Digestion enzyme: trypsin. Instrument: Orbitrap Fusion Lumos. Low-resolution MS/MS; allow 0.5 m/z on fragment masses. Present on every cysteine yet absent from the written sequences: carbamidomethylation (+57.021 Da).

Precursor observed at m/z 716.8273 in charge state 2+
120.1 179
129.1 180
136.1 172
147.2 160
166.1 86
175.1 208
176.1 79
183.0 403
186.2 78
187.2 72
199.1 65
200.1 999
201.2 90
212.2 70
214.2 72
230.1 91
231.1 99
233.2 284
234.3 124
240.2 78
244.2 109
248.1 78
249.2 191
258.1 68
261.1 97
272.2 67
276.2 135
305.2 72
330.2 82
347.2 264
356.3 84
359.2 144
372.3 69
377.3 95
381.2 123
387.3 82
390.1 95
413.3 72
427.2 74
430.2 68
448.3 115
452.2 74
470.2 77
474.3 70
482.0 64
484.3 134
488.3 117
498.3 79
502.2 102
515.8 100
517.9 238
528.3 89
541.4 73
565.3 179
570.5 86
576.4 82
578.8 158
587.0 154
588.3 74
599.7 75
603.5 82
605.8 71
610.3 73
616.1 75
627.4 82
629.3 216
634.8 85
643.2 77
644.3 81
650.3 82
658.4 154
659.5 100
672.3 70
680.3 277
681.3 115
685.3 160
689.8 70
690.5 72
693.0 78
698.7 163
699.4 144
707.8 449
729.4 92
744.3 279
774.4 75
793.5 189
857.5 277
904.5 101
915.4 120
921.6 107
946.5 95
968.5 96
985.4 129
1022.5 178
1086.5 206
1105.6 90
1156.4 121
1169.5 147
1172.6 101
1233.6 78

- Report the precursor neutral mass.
  1431.640 Da. Working: subtract the proton mass 1.00728 from the m/z, then multiply by 2.

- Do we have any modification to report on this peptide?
  Yes. On the peptide: oxidation on M9 and oxidation on M10.

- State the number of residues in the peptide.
  12 residues in total.

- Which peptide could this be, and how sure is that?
  1. AQFTQLDTM[Oxidation]M[Oxidation]SK (99%)

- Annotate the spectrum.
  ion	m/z
y1	147.2
y3	381.2
y4	528.3
y5	629.3
y6	744.3
y7	857.5
y8	985.4
y9	1086.5
y10	1233.6
b2	200.1
b3	347.2
b4	448.3
b5	576.4
y1-18	129.1
y8-17	968.5
b2-17	183.0
b3-17	330.2
b4-18	430.2
p-18^2	707.8
imm(F)	120.1